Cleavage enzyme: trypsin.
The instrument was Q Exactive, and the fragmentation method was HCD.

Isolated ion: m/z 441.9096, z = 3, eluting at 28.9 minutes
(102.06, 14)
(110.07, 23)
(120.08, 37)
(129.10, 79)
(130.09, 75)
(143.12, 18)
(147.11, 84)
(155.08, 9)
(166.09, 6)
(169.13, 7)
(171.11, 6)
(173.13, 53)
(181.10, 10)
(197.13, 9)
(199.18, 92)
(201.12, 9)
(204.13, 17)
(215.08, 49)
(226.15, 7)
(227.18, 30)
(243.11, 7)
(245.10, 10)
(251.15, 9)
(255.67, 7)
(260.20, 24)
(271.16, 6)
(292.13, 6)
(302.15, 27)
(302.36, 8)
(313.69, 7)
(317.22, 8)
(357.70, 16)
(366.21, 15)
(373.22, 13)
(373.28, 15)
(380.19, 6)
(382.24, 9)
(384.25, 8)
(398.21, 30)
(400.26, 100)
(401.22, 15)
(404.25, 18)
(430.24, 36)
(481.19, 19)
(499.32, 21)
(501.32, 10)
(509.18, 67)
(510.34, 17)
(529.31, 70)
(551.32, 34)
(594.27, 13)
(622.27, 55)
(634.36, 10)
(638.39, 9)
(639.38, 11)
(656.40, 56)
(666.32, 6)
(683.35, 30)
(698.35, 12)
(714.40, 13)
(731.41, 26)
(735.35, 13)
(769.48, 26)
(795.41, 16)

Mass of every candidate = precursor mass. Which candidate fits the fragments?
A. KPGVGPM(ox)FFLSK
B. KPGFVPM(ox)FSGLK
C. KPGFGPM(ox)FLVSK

B - KPGFVPM(ox)FSGLK. b and y ion matches: 4 for A, 12 for B and 3 for C.

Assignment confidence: 99%
Peak labels:
ion	m/z
immonium F	120.08
y1-H2O	129.10
y1-NH3	130.09
y1	147.11
b2	226.15
y2	260.20
int(FSG)	292.13
int(PGF)	302.15
b6^2	313.69
y3	317.22
y7-CH4SO^2	366.21
y7^2	398.21
int(PGFV)	401.22
y4	404.25
b4	430.24
a5	501.32
b5	529.31
y5	551.32
y6-CH4SO	634.36
y6	698.35
y7-CH4SO	731.41
y7	795.41